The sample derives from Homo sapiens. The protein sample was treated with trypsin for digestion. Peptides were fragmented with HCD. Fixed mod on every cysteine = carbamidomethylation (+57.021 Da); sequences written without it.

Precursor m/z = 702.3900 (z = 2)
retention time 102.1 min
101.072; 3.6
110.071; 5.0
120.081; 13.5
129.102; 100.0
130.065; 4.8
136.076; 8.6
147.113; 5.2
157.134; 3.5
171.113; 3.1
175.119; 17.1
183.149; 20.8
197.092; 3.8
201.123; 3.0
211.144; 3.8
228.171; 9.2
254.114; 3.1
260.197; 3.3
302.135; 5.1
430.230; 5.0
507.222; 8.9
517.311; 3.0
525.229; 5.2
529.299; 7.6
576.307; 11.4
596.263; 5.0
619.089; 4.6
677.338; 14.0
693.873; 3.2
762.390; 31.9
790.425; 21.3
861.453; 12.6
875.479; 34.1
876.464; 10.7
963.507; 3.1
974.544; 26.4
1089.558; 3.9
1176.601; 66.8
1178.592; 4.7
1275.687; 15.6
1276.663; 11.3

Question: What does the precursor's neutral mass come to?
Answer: Computed: 1402.765 Da. Method: (m/z − 1.00728) × 2.

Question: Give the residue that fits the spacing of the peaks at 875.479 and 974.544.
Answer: The two peaks differ by 99.065; this matches valine (V), residue mass 99.068.

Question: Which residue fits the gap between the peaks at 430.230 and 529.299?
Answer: The difference is 99.069, which corresponds to valine (V), residue mass 99.068.

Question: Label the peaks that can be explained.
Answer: 175.12: y1; 576.31: y5; 762.39: y6; 875.48: y7; 974.54: y8; 1176.60: y10; 228.17: b2; 430.23: b4; 529.30: b5; 211.14: b2-NH3; 693.87: precursor-NH3++; 201.12: internal-SL; 302.14: internal-VSD

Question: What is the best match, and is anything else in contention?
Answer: KVSDVIWNSLSR, fairly high, 90%

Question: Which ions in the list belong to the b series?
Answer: b2, b4 and b5.

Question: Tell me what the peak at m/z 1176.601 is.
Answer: It is y10 at m/z 1176.601: the last 10 residues (SDVIWNSLSR), charge 1+.

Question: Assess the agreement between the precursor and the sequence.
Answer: The mass error is +6.1 ppm, as the calculated m/z is 702.3857.